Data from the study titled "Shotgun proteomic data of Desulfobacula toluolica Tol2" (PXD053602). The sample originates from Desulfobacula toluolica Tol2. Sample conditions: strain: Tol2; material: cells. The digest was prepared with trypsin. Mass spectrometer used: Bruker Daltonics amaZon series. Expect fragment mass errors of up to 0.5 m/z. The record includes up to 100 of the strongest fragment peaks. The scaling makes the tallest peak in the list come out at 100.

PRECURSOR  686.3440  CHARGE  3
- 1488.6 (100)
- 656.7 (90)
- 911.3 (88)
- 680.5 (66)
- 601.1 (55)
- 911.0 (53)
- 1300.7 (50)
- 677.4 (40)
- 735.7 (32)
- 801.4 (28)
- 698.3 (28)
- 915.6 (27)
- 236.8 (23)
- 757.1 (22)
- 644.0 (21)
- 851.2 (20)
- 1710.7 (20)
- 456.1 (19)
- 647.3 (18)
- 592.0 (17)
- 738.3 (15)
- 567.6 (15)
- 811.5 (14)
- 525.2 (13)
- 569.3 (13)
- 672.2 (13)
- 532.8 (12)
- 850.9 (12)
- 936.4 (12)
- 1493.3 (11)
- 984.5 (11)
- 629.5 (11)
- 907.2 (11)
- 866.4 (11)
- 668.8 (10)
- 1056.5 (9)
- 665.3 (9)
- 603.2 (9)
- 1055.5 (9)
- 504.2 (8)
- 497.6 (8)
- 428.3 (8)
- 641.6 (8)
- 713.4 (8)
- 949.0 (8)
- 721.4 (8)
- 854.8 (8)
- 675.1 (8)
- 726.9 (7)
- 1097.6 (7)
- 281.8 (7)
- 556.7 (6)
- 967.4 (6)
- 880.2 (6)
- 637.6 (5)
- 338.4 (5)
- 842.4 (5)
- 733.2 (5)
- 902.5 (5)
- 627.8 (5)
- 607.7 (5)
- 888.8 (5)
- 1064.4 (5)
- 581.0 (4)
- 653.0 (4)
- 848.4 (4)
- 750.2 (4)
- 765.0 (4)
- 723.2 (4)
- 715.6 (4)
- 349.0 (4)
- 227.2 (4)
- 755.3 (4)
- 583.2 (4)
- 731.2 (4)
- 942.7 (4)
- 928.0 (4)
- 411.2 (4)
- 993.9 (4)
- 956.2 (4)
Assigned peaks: y8+ = 967.4, y9+ = 1064.4, y9++ = 532.8, y10++ = 601.1, y13+ = 1488.6, y14++ = 801.4, y15++ = 851.2, y15+++ = 567.6, y16++ = 915.6, y17+++ = 644.0, y18++ = 993.9, b5+ = 456.1, b6+ = 569.3, b7+ = 698.3, b8+ = 755.3, b10++ = 497.6, b16++ = 854.8, b17++ = 911.3, b18+++ = 656.7, b8-NH3+ = 738.3, b18++ or y18-H2O++ = 984.5
Possible sequences:
* AGVEVIEGTHPYKPDNIFA (prob. 0.99)
Formula: C94H141N23O29; Precursor error: -8.0 ppm; Explained intensity: 46%; Backbone bonds with an ion: 14 of 18; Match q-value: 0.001; Source protein: Conserved uncharacterized zinc binding protein (TOL2_C10430, K0NH70); Position in protein: 103-121; Species: Desulfobacula toluolica; Measured neutral mass: 2056.010 Da; Residues whose order the peaks leave open: Y12-N16